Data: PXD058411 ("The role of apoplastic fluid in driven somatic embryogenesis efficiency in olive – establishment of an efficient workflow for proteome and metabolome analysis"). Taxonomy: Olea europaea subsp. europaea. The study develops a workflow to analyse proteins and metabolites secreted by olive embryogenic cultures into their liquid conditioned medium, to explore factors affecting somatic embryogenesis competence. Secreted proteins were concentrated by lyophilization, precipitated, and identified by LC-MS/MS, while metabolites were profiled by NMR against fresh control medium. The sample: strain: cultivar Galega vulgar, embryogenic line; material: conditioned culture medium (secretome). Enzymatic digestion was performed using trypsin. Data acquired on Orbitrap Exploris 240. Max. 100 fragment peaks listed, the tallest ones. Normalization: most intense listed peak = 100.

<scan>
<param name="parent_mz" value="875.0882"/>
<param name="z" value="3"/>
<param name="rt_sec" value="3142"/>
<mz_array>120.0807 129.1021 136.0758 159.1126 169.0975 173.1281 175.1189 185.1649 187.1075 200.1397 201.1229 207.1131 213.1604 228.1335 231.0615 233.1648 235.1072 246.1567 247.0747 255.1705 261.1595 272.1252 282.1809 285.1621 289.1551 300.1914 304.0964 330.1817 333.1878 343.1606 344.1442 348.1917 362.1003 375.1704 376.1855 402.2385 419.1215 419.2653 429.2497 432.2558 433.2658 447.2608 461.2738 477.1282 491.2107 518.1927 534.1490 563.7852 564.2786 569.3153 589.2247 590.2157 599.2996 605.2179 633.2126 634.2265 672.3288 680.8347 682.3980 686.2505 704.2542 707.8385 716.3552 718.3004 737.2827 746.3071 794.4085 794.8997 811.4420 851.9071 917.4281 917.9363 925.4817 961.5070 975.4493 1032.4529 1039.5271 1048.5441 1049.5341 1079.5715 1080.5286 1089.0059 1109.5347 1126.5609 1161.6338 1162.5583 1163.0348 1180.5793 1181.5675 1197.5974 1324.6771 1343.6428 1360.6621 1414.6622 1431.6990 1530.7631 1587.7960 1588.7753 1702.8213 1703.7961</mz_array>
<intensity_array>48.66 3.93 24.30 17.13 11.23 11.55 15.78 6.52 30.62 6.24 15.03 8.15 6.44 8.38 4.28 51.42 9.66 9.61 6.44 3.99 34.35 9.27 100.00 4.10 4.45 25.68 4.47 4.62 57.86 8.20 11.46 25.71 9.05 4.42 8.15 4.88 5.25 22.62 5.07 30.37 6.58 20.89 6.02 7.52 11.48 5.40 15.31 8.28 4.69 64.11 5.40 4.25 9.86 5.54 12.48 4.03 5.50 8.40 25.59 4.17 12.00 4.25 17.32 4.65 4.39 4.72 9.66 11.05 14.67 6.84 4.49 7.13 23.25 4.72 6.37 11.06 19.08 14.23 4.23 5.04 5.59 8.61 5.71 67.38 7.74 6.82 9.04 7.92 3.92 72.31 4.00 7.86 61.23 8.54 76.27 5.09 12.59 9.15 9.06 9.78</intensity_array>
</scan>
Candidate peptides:
- VSLFIDDMDGVAYASNNEIHVSAR, 0.99
Elemental formula: C113H175N31O39S
Precursor mass error: +1.7 ppm
Intensity explained: 84%
Backbone bonds with an ion: 21 of 23
Observed mass: 2622.243 Da
Residues the ladder does not order: V1-S2
Peak assignments: immonium F = 120.08 | immonium Y = 136.08 | a2 = 159.11 | b2-18 = 169.10 | int SL-28 = 173.13 | y1 = 175.12 | b2 = 187.11 | int SL = 201.12 | int AY-28 = 207.11 | int GVA = 228.13 | int DD = 231.06 | int LF-28 = 233.16 | int AY = 235.11 | y2 = 246.16 | int DM = 247.07 | int LF = 261.16 | int DGV = 272.13 | b3-18 = 282.18 | y5(2+) = 285.16 | b3 = 300.19 | int MDG = 304.10 | int SLF-18 = 330.18 | y3 = 333.19 | int DGVA = 343.16 | int IDD = 344.14 | int SLF = 348.19 | int DDM = 362.10 | int FID = 376.19 | int DMDG = 419.12 | a4 = 419.27 | b4-18 = 429.25 | y4 = 432.26 | b4 = 447.26 | int SLFI = 461.27 | int DDMD = 477.13 | int FIDD = 491.21 | y10(2+) = 563.79 | y5 = 569.32 | y11(2+) = 599.30 | y12-17(2+) = 672.33 | y12(2+) = 680.83 | y6 = 682.40 | y13-17(2+) = 707.84 | y13(2+) = 716.36 | y7 = 811.44 | y16(2+) = 851.91 | y17(2+) = 917.43 | y17(2+) iso1 = 917.94 | y8 = 925.48 | y19(2+) = 1032.45 | y9 = 1039.53 | y20(2+) = 1089.01 | y10-17 = 1109.53 | y10 = 1126.56 | y11-17 = 1180.58 | y11 = 1197.60 | y12-17 = 1343.64 | y12 = 1360.66 | y13-17 = 1414.66 | y13 = 1431.70 | y14 = 1530.76 | y15 = 1587.80 | y16 = 1702.82